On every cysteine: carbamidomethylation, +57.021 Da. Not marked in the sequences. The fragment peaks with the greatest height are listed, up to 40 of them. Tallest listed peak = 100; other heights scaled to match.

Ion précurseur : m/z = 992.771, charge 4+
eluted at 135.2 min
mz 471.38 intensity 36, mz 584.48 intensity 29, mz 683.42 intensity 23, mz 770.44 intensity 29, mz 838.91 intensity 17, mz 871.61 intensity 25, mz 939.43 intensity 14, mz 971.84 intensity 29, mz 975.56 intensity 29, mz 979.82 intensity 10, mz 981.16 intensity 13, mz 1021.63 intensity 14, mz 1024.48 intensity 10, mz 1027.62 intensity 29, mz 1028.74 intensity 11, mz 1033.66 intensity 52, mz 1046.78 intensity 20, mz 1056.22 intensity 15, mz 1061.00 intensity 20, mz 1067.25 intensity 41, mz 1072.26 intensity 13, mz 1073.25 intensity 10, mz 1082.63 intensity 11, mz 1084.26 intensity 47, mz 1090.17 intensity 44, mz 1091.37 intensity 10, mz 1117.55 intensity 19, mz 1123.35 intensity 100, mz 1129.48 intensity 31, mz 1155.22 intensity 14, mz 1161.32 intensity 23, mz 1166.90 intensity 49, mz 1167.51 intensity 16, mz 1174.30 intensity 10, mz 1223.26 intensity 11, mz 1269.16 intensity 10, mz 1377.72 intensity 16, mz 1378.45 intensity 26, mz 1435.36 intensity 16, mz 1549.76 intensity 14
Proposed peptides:
#1 SNTEVNLLDQHDDIVDSITAPHIIINTGATSVIPNIK - 60%
Neutral mass: 3967.055 Da
Matched peaks:
mz,ion
1033.66,y29^3 or b29^3
1166.90,b33^3
1067.25,b30^3
471.38,y4
971.84,y19-H2O^2
770.44,y7
584.48,y5
871.61,y8 or b8
683.42,y6
1046.78,b19-H2O^2
1377.72,b25^2
1549.76,y29^2 or b29^2

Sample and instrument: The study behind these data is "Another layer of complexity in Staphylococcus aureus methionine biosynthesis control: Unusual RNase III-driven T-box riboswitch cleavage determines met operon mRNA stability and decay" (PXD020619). Material from Staphylococcus aureus subsp. aureus str. Newman was analysed. Peptides were generated by digestion with trypsin. Fragmented using CID. Fragment m/z values are accurate only to about 0.5.